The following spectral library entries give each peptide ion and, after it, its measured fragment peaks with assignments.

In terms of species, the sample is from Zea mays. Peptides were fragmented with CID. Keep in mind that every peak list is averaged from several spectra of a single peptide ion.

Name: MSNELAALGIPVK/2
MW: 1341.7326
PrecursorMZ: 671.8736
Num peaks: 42
331.119 15 int. SNE
333.117 9 b3
343.229 46 y3
395.184 7
413.195 37
427.175 5
434.165 11 a4
444.203 11 int. SNEL
456.313 10 y4
462.159 30 b4
466.246 7
513.330 26 y5
530.226 10
545.299 18
558.219 8 b5-NH3
575.242 10 b5
586.277 6
626.414 30 y6
646.280 12 b6
658.371 10
662.862 8 precursor-H2O^2
663.342 15 precursor-NH3^2
664.333 19
680.350 6
697.450 45 y7
717.320 20 b7
735.368 28
768.487 92 y8
812.511 17
834.433 11
837.421 15
881.572 45 y9
887.447 23
931.488 100
1000.525 28
1010.615 14 y10
1046.517 28
1124.651 15 y11
1129.567 28
1147.561 49
1211.688 11 y12
1246.632 10
Estimated confidence: 0.99

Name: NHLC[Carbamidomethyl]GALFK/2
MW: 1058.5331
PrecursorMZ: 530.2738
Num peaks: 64
235.080 30 b2-NH3
252.105 30 b2
268.085 12
289.090 19 int. C[Carbamidomethyl]GA
294.176 20 y2
313.111 11
320.119 15
359.237 31
365.190 23 b3
407.260 13 y3
424.139 17
458.303 42
473.242 44 y8^2
504.229 18
512.750 11
513.241 18
521.755 27 precursor-NH3^2
522.249 27 precursor-NH3^2 iso1
539.232 15
549.243 17
577.277 26
582.240 31 b5
586.359 21
619.222 14
625.278 20 a6
625.678 13
626.356 17
636.248 41 b6-NH3
643.384 53
647.876 17
648.376 22
652.314 13
653.276 91 b6
661.381 14
662.287 16
662.326 13
676.345 42
695.348 100 y6
714.417 68
718.406 46
720.306 11
721.330 15
729.904 33
732.310 19
735.340 17
738.358 23 a7
747.380 53
749.328 14 b7-NH3
750.338 21
766.360 76 b7
773.421 21
775.424 95
781.358 21
808.431 100 y7
818.409 17
833.395 19
843.457 42
848.426 41
885.436 13 a8
888.504 50
896.395 19 b8-NH3
898.458 12
913.422 20 b8
959.542 23
Estimated confidence: 0.99

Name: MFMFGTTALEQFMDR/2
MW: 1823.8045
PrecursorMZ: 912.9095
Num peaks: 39
251.116 62 a2
279.112 80 b2
410.150 89 b3
421.177 24 y3
480.275 16
529.222 32 a4
538.235 26
557.215 31 b4
566.227 14
568.246 44 y4
614.240 21 b5
627.328 41
696.305 56 y5
699.823 16
704.302 19
705.354 25
708.328 37 y12^2
715.286 26 b6
740.410 31
762.383 47
765.840 17
773.847 49 y13^2
798.322 34 b7-H2O
816.330 31 b7
825.344 100 y6
847.877 26
869.357 20 b8-H2O
887.367 27 b8
903.890 47 precursor-H2O^2
904.394 56 precursor-NH3^2
938.428 89 y7
989.509 39
1009.465 84 y8
1083.573 46
1084.572 49
1110.511 71 y9
1211.557 34 y10
1268.582 75 y11
1416.654 22
Estimated confidence: 0.99

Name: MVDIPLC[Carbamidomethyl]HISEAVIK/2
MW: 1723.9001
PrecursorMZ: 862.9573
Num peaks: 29
231.110 14 b2
260.192 8 y2
346.137 98 b3
430.291 9 y4
431.226 35 a4
432.223 16 a4 iso1
459.219 24 b4
556.269 8 b5
560.783 8
633.837 100 y11^2
646.369 11 y6
690.379 22 y12^2
690.875 28 y12^2 iso1
747.895 20 y13^2
759.440 6 y7
797.423 7 y14^2
829.380 8 b7
837.391 6
838.383 7
896.512 17 y8
908.422 17
966.440 5 b8
1007.490 14
1051.524 4
1056.537 15 y9
1121.574 8
1266.675 50 y11
1270.682 6
1366.635 6 b12
Estimated confidence: 0.99